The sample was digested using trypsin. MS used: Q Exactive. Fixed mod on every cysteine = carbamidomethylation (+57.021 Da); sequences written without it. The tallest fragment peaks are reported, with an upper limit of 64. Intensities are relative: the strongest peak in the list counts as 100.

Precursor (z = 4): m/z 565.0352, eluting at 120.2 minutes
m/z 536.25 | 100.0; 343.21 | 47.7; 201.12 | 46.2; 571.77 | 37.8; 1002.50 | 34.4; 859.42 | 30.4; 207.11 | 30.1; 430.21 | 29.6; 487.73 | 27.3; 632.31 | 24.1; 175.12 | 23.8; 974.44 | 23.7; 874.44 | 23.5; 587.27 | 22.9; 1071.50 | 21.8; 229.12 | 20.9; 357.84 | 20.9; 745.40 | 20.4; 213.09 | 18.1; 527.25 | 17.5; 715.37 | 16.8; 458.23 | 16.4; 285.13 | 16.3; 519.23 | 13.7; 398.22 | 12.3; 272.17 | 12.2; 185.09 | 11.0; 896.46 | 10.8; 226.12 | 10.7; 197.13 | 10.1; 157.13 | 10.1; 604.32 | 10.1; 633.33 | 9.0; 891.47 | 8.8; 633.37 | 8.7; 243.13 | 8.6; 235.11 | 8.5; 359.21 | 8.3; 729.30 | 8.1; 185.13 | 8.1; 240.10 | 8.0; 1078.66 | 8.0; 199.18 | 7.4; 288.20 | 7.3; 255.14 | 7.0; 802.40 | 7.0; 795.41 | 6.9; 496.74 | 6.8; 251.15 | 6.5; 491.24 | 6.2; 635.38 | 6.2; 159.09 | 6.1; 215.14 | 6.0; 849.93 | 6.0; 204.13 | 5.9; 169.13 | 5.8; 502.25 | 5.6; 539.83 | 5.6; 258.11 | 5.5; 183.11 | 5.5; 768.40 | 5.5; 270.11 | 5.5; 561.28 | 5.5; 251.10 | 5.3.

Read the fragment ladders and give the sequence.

Neutral mass 2256.112 Da (precursor m/z 565.0352, 4+).

For the y series, read from the C-terminus and start from water plus a proton (19.018):
y1 175.12: +156.10 = R
y2 272.17: +97.05 = P
y3 343.21: +71.04 = A
y4 458.23: +115.02 = D
y5 587.27: +129.04 = E
y6 715.37: +128.10 = K
y7 802.40: +87.03 = S
y8 859.42: +57.02 = G
y9 974.44: +115.02 = D
y10 1071.50: +97.06 = P
The gap from the last y ion to the whole peptide (MH+) is 1185.62, which corresponds to a stretch of undetermined residues

With a proton (1.007) as the starting point, the b ladder from the N-terminus reads:
b2 235.11: +234.10 = a gap that may be A + Y, or F + S, or H + P (this step gives no order)
b4 519.23: +284.12 = a gap that may be F + H (this step gives no order)
b5 632.31: +113.08 = L/I
b6 745.40: +113.09 = L/I
b7 874.44: +129.04 = E
b8 1002.50: +128.06 = Q

Across the two ladders, b 1002.50 to the complement of y 1071.50: 184.13 = a gap that may be A + L/I (this step gives no order)

These singly charged ions give only part of the sequence: [gap 234.10][gap 284.12]LLEQ[gap 184.13]PDGSKEDAPR. L = Leu or Ile.

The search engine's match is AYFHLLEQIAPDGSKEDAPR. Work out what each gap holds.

Gap 234.10 -> AY (234.100)
Gap 284.12 -> FH (284.127)
Gap 184.13 -> IA (184.121)
Peptide mass: 2256.117 Da (calculated).

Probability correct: 99%
Identified fragments:
ion	m/z
y10++	536.25
y3	343.21
y11++	571.77
b8	1002.50
y8	859.42
a2	207.11
y8++	430.21
y9++	487.73
b5	632.31
y1	175.12
y9	974.44
b7	874.44
y5	587.27
y10	1071.50
y10+++	357.84
b6	745.40
internal PD	213.09
y10-H2O++	527.25
y6	715.37
y4	458.23
y5-H2O++	285.13
b4	519.23
internal FHL	398.22
y2	272.17
internal PD-CO	185.09
internal IA-CO	157.13
a5	604.32
internal LE	243.13
b2	235.11
internal IA	185.13
internal EQ-H2O	240.10
y2-NH3	255.14
y7	802.40
internal HL	251.15
a4	491.24
internal LE-CO	215.14
internal EQ	258.11
internal PDG	270.11
internal YFHL	561.28